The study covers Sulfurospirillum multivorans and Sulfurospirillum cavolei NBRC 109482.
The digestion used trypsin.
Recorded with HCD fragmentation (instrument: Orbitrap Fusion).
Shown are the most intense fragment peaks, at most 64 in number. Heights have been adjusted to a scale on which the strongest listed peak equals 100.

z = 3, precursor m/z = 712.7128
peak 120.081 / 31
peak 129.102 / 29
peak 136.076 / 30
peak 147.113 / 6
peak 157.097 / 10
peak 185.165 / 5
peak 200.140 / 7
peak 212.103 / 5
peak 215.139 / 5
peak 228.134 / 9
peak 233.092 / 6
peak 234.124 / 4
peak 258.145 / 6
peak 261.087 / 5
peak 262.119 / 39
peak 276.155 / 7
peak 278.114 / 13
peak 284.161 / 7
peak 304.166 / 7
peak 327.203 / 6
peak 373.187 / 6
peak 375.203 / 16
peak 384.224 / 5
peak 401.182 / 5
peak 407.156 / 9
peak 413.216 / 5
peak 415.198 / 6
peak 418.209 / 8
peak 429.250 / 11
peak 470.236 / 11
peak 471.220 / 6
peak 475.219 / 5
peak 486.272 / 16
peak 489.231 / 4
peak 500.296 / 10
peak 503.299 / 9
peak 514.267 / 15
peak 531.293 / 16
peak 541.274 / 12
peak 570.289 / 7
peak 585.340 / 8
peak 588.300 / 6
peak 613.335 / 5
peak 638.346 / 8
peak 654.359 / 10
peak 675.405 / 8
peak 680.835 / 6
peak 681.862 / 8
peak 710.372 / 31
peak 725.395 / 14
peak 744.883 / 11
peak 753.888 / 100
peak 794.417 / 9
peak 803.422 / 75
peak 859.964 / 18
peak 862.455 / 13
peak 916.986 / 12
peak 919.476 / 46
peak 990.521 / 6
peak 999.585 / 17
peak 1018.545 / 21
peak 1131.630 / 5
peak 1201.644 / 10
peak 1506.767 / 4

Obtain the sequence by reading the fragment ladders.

Neutral precursor mass: 2135.117 Da, from m/z 712.7128 at charge 3+.

y ladder, read from the C-terminal end, beginning with water plus a proton (19.018):
y1 147.113: +128.095 = K
y2 276.155: +129.042 = E
y3 413.216: +137.061 = H
y4 470.236: +57.020 = G
y5 541.274: +71.038 = A
y6 654.359: +113.085 = L/I
y7 725.395: +71.036 = A
y8 862.455: +137.060 = H
y9 919.476: +57.021 = G
y10 1018.545: +99.069 = V
y11 1131.630: +113.085 = L/I
y? 1506.767: +375.137 = a gap that this step does not resolve
Intact peptide (MH+) less the final y ion: 629.36 = a gap that this step does not resolve

With a proton (1.007) as the starting point, the b ladder from the N-terminus reads:
b? 157.097: +156.090 = possibly R, or G + V (order not shown)
b? 304.166: +147.069 = F
b? 418.209: +114.043 = N
b? 531.293: +113.084 = L/I

Across the two ladders, b 531.293 to the complement of y 1506.767: 99.07 = V

What the steps support is [gap 156.090]FNLV[gap 375.137]LVGHALAGHEK; they leave the rest open. L = Leu or Ile.

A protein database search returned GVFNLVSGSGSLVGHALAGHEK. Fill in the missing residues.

Gap 156.090 -> GV (156.090)
Gap 375.137 -> SGSGS (375.139)
Peptide mass: 2135.112 Da (calculated).

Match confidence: very strong
Assigned peaks: 147.113 y1, 276.155 y2, 413.216 y3, 470.236 y4, 541.274 y5, 654.359 y6, 725.395 y7, 862.455 y8, 919.476 y9, 1018.545 y10, 1131.630 y11, 638.346 y13++, 681.862 y14++, 710.372 y15++, 1506.767 y16, 753.888 y16++, 803.422 y17++, 859.964 y18++, 916.986 y19++, 990.521 y20++, 157.097 b2, 304.166 b3, 418.209 b4, 531.293 b5, 258.145 y2-H2O, 1201.644 y12-NH3, 744.883 y16-H2O++, 794.417 y17-H2O++, 401.182 b4-NH3, 514.267 b5-NH3, 613.335 b6-NH3, 129.102 a2, 503.299 a5, 200.140 int. NL-CO, 228.134 int. NL, 234.124 int. FN-CO, 262.119 int. FN, 327.203 int. NLV, 375.203 int. FNL, 120.081 imm. F